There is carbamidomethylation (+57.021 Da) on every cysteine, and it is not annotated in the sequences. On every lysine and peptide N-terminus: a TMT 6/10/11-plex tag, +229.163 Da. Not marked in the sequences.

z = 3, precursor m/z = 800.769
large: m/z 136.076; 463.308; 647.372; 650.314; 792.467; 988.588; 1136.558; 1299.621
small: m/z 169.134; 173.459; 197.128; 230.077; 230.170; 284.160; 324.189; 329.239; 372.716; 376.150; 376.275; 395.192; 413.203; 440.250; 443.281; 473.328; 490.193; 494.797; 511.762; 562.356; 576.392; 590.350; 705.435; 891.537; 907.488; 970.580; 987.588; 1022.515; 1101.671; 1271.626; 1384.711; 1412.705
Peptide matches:
1. VNFGPYDNYIPVSELSK: secure, 99%
Elemental formula: C106[13C]8H172N22[15N]2O32; Explained intensity: 88%; Bonds covered: 15 of 16; Measured neutral mass: 2399.285 Da; Residues whose order the peaks leave open: P5-Y6
Fragment ions:
  136.08 immonium Y
  169.13 PV-CO internal
  197.13 PV internal
  230.08 DN internal
  230.17 whole tag
  284.16 PVS internal
  329.24 b1
  376.15 PYD internal
  376.28 y1
  413.20 PVSE internal
  443.28 b2
  463.31 y2
  490.19 PYDN internal
  494.80 y7 2+
  562.36 a3
  576.39 y3
  590.35 b3
  647.37 b4
  705.44 y4
  792.47 y5
  891.54 y6
  907.49 b6
  970.58 y7-H2O
  988.59 y7
  1022.52 b7
  1101.67 y8
  1136.56 b8
  1271.63 a9
  1299.62 b9
  1384.71 a10
  1412.71 b10

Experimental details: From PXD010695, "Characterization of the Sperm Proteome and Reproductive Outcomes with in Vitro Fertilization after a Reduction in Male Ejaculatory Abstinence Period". The sample was prepared from Homo sapiens. Experimental condition: material: sperm from semen; clinical group: normal. Digestion of the proteins employed trypsin. How were the spectra acquired? On Orbitrap Fusion, using HCD.